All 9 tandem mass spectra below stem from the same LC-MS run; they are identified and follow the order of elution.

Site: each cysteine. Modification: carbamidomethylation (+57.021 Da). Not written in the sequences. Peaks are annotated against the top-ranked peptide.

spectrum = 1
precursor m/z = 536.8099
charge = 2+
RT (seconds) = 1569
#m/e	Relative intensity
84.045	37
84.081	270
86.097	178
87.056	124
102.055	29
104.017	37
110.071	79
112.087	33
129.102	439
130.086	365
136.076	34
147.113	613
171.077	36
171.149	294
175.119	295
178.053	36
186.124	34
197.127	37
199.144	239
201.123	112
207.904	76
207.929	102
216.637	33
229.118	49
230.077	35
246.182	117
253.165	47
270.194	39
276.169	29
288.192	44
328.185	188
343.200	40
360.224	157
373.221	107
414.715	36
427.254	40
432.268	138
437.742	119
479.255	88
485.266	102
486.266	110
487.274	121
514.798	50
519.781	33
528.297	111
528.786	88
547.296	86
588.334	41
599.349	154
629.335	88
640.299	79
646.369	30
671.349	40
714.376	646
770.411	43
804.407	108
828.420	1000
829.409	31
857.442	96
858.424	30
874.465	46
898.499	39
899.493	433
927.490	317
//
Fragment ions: 84.045 -> imm. E-H2O, 102.055 -> imm. E, 112.087 -> imm. R-NH3, 171.149 -> a2, 175.119 -> y1, 199.144 -> b2, 328.185 -> b3, 373.221 -> y6++, 427.254 -> b4, 432.268 -> y3, 437.742 -> y7++, 487.274 -> y8++, 528.297 -> precursor-NH3++, 547.296 -> y4, 629.335 -> y5-NH3, 646.369 -> y5, 857.442 -> y7-NH3, 874.465 -> y7, 898.499 -> b8
Best candidate: VVEVVDTRR - almost certain
Formula: C45H81N15O15; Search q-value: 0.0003; Residues whose order the peaks leave open: T7-R8
Further peaks fit a co-eluting peptide: LRSEIDNVK [z=2] - 147.113 -> y1, 246.182 -> y2, 270.194 -> b2, 360.224 -> y3, 486.266 -> b4, 588.334 -> y5, 599.349 -> b5, 714.376 -> b6, 804.407 -> y7, 828.420 -> b7, 927.490 -> b8

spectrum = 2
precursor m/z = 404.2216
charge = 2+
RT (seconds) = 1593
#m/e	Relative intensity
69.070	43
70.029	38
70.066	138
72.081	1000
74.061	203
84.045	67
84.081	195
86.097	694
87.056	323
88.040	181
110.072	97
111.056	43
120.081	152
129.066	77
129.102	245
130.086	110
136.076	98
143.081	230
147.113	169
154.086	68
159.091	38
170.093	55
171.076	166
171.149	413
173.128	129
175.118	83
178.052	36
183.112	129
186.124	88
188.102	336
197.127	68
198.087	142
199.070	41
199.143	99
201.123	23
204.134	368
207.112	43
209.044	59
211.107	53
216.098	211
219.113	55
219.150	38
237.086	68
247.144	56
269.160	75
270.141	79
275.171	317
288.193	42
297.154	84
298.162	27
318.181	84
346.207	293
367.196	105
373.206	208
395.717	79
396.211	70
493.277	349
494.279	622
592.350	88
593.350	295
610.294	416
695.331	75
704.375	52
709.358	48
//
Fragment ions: 72.081 -> imm. V, 74.061 -> imm. T, 84.081 -> imm. K-NH3, 87.056 -> a1, 120.081 -> imm. F, 129.102 -> y1-H2O, 130.086 -> y1-NH3, 147.113 -> y1, 186.124 -> y2-H2O, 188.102 -> a2, 198.087 -> b2-H2O, 199.070 -> b2-NH3, 204.134 -> y2, 216.098 -> b2, 247.144 -> y5++, 275.171 -> y3, 297.154 -> b3-H2O, 318.181 -> int. VFA, 346.207 -> y4, 493.277 -> y5, 592.350 -> y6
Best candidate: NTVFAAGK - almost certain
Formula: C36H58N10O11; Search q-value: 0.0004; Residues whose order the peaks leave open: N1-T2

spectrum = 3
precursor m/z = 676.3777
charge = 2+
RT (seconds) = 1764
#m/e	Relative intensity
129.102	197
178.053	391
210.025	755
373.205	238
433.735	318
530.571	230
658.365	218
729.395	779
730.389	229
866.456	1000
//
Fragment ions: 373.205 -> b4, 433.735 -> y8++, 658.365 -> y6, 729.395 -> y7, 866.456 -> y8
Best candidate: TTVALHAVANAQR - highly likely
Formula: C57H98N20O18; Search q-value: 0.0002; Residues whose order the peaks leave open: T1-A4, V8-R13

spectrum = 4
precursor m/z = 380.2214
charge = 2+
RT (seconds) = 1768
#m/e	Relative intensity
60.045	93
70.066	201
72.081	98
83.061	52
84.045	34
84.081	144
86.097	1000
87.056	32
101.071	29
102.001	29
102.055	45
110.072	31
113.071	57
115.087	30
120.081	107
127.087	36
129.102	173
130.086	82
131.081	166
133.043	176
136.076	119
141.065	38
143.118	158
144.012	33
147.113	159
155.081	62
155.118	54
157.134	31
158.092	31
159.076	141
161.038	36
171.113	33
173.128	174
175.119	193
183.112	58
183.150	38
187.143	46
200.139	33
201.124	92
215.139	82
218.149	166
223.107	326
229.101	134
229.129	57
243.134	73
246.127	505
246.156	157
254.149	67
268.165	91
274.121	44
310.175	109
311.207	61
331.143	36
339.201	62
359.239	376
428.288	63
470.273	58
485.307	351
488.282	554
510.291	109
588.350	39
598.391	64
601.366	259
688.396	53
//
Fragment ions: 60.045 -> imm. S, 84.045 -> imm. E-H2O, 86.097 -> imm. L/I, 102.055 -> imm. E, 131.081 -> a2, 141.065 -> b2-H2O, 158.092 -> y1-NH3, 159.076 -> b2, 175.119 -> y1, 229.129 -> y2-NH3, 246.156 -> y2, 254.149 -> b3-H2O, 359.239 -> y3, 470.273 -> y4-H2O, 488.282 -> y4, 601.366 -> y5, 688.396 -> y6
Best candidate: ASLELAR - highly likely
Formula: C32H58N10O11; Residues whose order the peaks leave open: none

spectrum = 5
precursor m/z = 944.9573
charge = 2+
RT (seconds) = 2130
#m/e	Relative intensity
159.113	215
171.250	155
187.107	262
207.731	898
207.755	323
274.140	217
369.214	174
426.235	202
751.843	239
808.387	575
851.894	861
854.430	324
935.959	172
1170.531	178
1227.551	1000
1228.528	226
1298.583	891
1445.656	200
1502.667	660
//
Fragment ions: 159.113 -> a2, 187.107 -> b2, 274.140 -> b3, 369.214 -> b4-H2O, 426.235 -> b5-H2O, 751.843 -> y14++, 808.387 -> y15++, 851.894 -> y16++, 854.430 -> y7, 1170.531 -> y10, 1227.551 -> y11, 1298.583 -> y12, 1445.656 -> y13, 1502.667 -> y14
Best candidate: SVSLGFAGSNDTGTRYEK - highly likely
Formula: C80H125N23O30; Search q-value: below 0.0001; Residues whose order the peaks leave open: S1-V2, S9-D11, T12-K18

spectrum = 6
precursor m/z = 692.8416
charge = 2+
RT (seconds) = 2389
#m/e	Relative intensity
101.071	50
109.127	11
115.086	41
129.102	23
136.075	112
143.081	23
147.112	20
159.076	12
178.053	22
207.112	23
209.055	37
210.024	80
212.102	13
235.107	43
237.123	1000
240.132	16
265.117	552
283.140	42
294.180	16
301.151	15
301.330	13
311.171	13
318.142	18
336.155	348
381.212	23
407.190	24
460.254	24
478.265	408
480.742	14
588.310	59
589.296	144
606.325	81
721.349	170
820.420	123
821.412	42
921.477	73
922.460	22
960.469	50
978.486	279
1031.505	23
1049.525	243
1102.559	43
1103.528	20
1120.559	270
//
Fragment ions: 101.071 -> imm. Q, 115.086 -> int. AA-CO, 129.102 -> y1-H2O, 136.075 -> imm. Y, 143.081 -> int. AA, 147.112 -> y1, 159.076 -> int. GT, 207.112 -> int. YA-CO, 235.107 -> int. YA, 237.123 -> a2, 265.117 -> b2, 294.180 -> y2, 301.151 -> int. AAGT, 318.142 -> b3-H2O, 336.155 -> b3, 381.212 -> y3, 407.190 -> b4, 460.254 -> y4-H2O, 478.265 -> y4, 480.742 -> y9-H2O++, 588.310 -> y5-H2O, 589.296 -> y5-NH3, 606.325 -> y5, 721.349 -> y6, 820.420 -> y7, 960.469 -> y9-H2O, 978.486 -> y9, 1031.505 -> y10-H2O, 1049.525 -> y10, 1102.559 -> y11-H2O, 1103.528 -> y11-NH3, 1120.559 -> y11
Best candidate: TYAAGTVDQPSFK - almost certain
Formula: C62H93N15O21; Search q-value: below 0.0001; Residues whose order the peaks leave open: T1-Y2, G5-T6

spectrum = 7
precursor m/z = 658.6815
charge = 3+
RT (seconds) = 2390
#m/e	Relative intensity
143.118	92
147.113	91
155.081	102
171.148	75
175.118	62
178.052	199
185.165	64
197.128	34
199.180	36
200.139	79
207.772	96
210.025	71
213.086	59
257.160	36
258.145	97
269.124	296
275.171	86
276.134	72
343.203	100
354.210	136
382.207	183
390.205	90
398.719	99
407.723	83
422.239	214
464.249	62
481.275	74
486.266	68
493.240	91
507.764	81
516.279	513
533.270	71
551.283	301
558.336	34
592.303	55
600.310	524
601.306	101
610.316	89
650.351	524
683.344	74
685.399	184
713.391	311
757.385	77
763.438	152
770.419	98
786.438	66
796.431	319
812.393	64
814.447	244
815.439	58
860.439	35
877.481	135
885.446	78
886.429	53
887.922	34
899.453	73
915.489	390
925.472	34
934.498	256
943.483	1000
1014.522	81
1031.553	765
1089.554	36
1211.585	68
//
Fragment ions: 147.113 -> y1, 155.081 -> int. PG, 257.160 -> y2-H2O, 258.145 -> y2-NH3, 269.124 -> int. PGN, 275.171 -> y2, 276.134 -> int. FQ, 382.207 -> int. PGNI, 398.719 -> b7-H2O++, 407.723 -> b7++, 422.239 -> y3, 481.275 -> int. PGNIV, 486.266 -> b4, 507.764 -> y9-NH3++, 516.279 -> y9++, 533.270 -> y4-H2O, 551.283 -> y4, 600.310 -> b5, 610.316 -> int. PGNIVE, 650.351 -> y5, 685.399 -> a6, 713.391 -> b6, 763.438 -> y6, 796.431 -> b7-H2O, 814.447 -> b7, 877.481 -> y7, 915.489 -> a8, 925.472 -> b8-H2O, 934.498 -> y8, 943.483 -> b8, 1014.522 -> y9-NH3, 1031.553 -> y9
Best candidate: IRSENLTEPGNIVEFQK - almost certain
Formula: C86H140N24O29; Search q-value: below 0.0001; Residues whose order the peaks leave open: I1-E4

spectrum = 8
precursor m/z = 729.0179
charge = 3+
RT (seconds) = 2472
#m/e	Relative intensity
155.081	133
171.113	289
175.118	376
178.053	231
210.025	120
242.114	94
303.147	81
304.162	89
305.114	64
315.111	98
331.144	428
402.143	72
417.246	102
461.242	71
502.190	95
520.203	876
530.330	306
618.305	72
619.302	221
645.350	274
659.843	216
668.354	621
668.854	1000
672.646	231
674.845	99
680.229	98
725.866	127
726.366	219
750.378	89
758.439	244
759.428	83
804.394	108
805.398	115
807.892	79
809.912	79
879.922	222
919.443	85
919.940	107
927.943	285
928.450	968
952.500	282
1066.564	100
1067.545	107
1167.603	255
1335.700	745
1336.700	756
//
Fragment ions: 155.081 -> int. PG, 171.113 -> b2, 175.118 -> y1, 242.114 -> int. PGS, 303.147 -> a3, 304.162 -> y2, 315.111 -> int. CPG, 331.144 -> b3, 402.143 -> int. CPGS, 417.246 -> y3, 520.203 -> int. PGSYD, 530.330 -> y4, 645.350 -> y5, 659.843 -> y12-NH3++, 668.354 -> y12++, 668.854 -> y12++ 13C, 725.866 -> y13++, 726.366 -> y13++ 13C, 758.439 -> y6, 919.443 -> y17-NH3++, 919.940 -> y17-NH3++ 13C, 927.943 -> y17++, 1066.564 -> y9, 1167.603 -> y10, 1335.700 -> y12, 1336.700 -> y12 13C
Best candidate: AVCPGSYDPATNGHLDIIER - almost certain
Formula: C93H145N27O32S; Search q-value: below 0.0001; Residues whose order the peaks leave open: A1-V2, P4-Y7, P9-A10, N12-H14

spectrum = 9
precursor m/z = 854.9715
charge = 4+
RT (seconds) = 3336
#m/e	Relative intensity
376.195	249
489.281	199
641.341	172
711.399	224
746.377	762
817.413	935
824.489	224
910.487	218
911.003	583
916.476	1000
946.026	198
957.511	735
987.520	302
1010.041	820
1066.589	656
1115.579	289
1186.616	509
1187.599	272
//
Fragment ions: 376.195 -> y3, 489.281 -> y4, 711.399 -> b19+++, 746.377 -> y6, 817.413 -> y7, 824.489 -> b7, 910.487 -> b16++, 916.476 -> y8, 946.026 -> b17++, 987.520 -> y9, 1010.041 -> b18++, 1066.589 -> b19++, 1115.579 -> y10, 1186.616 -> y11
Best candidate: KQVQLNILEVKNPEADAQLVAQAVAEQLSNR - highly likely
Formula: C147H250N44O49; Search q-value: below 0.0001; Residues whose order the peaks leave open: K1-I7, L8-D16, E26-Q27, S29-R31

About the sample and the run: The sample comes from Amycolatopsis mediterranei S699. Sample details: material: cells. Proteins were cut into peptides with trypsin. Source instrument: Q Exactive.